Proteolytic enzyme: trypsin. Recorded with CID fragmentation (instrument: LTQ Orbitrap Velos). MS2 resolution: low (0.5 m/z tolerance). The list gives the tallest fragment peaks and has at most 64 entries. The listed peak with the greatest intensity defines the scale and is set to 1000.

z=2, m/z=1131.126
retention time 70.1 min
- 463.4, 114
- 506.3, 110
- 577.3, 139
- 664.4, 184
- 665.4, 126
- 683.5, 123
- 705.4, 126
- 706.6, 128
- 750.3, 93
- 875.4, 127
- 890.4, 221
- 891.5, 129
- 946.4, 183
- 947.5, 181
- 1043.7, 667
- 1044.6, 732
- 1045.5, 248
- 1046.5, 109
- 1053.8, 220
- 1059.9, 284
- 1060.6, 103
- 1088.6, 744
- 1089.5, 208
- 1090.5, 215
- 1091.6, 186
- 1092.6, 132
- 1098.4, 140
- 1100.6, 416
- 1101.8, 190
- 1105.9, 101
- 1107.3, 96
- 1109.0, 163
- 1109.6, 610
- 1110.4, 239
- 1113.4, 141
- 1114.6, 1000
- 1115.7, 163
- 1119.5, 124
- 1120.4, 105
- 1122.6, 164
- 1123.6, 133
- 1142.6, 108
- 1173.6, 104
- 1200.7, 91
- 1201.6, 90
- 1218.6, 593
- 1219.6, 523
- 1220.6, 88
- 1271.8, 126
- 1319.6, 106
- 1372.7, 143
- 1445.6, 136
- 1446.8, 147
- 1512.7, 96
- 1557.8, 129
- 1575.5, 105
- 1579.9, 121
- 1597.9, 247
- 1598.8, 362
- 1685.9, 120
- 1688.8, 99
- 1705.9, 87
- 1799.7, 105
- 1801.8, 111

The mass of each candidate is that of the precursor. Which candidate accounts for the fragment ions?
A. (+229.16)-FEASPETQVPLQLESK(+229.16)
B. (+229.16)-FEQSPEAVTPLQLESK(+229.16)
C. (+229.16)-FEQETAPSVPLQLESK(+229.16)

(+229.16)-FEASPETQVPLQLESK(+229.16), option A.

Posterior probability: 99%
Matched peaks:
463.4  y2
506.3  b2
577.3  b3
664.4  b4
705.4  y4
890.4  b6
891.5  b6 13C
1043.7  y7
1119.5  b8
1120.4  b8 13C
1142.6  y8
1218.6  b9
1219.6  b9 13C
1597.9  y12